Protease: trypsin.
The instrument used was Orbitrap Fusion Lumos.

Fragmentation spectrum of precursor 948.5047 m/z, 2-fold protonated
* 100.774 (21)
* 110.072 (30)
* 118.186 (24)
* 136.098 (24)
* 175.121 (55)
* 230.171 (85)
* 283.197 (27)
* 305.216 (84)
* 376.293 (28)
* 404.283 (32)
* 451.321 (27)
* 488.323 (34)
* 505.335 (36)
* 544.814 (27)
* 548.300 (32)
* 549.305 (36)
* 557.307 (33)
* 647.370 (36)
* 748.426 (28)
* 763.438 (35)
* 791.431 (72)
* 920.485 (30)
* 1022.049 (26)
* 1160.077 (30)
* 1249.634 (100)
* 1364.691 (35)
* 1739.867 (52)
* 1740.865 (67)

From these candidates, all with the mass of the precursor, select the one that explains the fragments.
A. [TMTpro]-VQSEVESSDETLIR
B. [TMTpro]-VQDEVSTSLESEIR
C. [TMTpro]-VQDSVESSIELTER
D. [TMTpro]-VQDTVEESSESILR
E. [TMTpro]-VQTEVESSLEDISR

D fits best.

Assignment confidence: confident
Fragment ions: 1249.634 y11, 305.216 intact tag, 791.431 y7, 175.121 y1, 647.370 b3, 488.323 y4, 404.283 b1, 920.485 y8, 376.293 a1, 748.426 b4